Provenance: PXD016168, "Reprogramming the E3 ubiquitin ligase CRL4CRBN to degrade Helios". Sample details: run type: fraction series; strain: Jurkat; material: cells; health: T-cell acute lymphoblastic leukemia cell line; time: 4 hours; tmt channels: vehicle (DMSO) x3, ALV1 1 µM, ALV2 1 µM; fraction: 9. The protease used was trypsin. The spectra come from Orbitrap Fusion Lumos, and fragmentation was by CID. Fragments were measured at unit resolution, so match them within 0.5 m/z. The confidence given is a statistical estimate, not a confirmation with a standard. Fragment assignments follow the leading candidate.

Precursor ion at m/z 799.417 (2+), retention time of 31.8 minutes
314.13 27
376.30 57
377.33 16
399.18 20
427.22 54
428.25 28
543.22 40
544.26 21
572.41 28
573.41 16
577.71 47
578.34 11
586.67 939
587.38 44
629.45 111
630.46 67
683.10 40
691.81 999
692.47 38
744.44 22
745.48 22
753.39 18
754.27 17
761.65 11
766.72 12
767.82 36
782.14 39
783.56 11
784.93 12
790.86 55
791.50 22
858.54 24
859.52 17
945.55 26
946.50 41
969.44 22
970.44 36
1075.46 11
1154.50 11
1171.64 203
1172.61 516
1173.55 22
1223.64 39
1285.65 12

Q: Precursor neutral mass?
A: 1596.819 Da, which is the difference m/z − 1.00728 multiplied by 2.

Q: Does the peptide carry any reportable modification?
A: Yes. What should be reported: a TMT 6/10/11-plex tag on K13.

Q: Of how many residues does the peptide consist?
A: It has 13 residues.

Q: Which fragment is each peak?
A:
y1+ +K[TMT6plex]: 376.30
y3+ +PV: 572.41
y4+ +G: 629.45
y5+ +D: 744.44
y6+ +N: 858.54
y7+ +S: 945.55
y9+ +PE: 1171.64
y9++: 586.67
y11++ +PI: 691.81
b3+ +SEP: 314.13
b4+ +I: 427.22
b9+: 969.44
y1+ isotope: 377.33

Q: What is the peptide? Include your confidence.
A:
1) SEPIPESNDGPVK[TMT6plex] (0.99)

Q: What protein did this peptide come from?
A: Protein disulfide-isomerase A3 (PDIA3, P30101), residues 367 to 379.